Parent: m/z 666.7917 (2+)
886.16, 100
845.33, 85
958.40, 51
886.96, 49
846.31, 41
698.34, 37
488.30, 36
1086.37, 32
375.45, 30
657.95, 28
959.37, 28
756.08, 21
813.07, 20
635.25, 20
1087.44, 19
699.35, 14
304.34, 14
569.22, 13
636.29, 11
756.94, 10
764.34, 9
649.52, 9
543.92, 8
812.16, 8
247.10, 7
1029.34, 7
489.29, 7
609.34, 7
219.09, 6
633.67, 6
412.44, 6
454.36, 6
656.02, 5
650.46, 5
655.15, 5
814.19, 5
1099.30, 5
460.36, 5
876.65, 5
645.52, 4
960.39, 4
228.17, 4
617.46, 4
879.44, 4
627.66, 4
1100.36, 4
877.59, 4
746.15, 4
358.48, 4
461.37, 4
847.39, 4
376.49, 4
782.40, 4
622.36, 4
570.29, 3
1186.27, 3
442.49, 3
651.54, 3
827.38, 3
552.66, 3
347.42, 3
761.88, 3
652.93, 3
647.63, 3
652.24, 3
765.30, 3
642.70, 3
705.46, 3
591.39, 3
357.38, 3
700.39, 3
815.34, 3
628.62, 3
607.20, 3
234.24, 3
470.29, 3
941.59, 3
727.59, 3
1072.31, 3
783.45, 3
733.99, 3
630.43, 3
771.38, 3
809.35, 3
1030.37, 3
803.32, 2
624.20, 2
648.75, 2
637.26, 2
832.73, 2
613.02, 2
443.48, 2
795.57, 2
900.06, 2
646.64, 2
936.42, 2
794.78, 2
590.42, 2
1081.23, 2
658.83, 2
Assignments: y2 +SK at 234.24, y4 +GY at 454.36, y5 +D at 569.22, y6 +E at 698.34, y7 +F at 845.33, y8 +L at 958.40, y10 +GA at 1086.37, y10^2 at 543.92, b2 +DM at 247.10, b3 +G at 304.34, b5 +AL at 488.30, b6 +F at 635.25, b7 +E at 764.34, b8 +D at 879.44, b9 +G at 936.42, y7-H2O at 827.38, b5-H2O at 470.29, a2 at 219.09, precursor-H2O^2 at 657.95, b5 isotope at 489.29, y5 isotope at 570.29, y6 isotope at 699.35, b7 isotope at 765.30, y7 isotope at 846.31, y8 isotope at 959.37, y10 isotope at 1087.44
Top candidate: DMGALFEDGYSK
Confidence: confident, 99%
Modified residues: none | Elemental formula: C58H85N13O21S | Mass error: -1.1 ppm | Share of listed intensity explained: 50% | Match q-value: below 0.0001 | Order taken from the database: D1-M2, S11-K12

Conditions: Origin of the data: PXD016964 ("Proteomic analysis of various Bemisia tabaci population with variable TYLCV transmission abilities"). The biological material was derived from Bemisia tabaci. Sample details: material: whole adult insects; medium: cotton seedlings. Protease used: trypsin. MS used: LTQ Orbitrap Velos. Fragment masses are of low resolution, good to about 0.5 m/z.